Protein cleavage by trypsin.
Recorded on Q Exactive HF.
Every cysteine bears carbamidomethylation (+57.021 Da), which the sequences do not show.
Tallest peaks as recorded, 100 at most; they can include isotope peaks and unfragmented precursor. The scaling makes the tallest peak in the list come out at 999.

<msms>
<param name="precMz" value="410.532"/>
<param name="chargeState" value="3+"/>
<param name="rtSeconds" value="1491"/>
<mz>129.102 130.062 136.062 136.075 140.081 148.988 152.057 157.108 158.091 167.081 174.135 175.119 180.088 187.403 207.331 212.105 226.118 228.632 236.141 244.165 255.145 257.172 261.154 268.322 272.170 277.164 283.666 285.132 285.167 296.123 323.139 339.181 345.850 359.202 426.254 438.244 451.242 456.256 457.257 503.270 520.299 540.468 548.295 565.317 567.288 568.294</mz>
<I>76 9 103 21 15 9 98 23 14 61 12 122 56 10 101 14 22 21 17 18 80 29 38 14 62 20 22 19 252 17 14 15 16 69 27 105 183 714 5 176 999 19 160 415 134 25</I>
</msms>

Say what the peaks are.
175.119: y1
272.170: y2
359.202: y3
456.256: y4
228.632: y4(2+)
285.167: b2
157.108: y1-H2O
158.091: y1-NH3
255.145: y2-NH3
438.244: y4-H2O
567.288: y5-NH3
451.242: b4-H3PO4
548.295: b5-H3PO4
257.172: a2
226.118: internal QP
457.257: y4 isotope
568.294: y5-NH3 isotope

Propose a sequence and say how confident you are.
RQPS(+79.97)PQPSPR, 99%

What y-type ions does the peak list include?
y1, y2, y3 and y4.

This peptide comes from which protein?
Serine/arginine repetitive matrix protein 2 (Srrm2, Q8BTI8), residues 2653 to 2662.

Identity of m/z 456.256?
The ion y4 accounts for m/z 456.256: the last 4 residues (PSPR), charge 1+.

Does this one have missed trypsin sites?
1 altogether: after R1.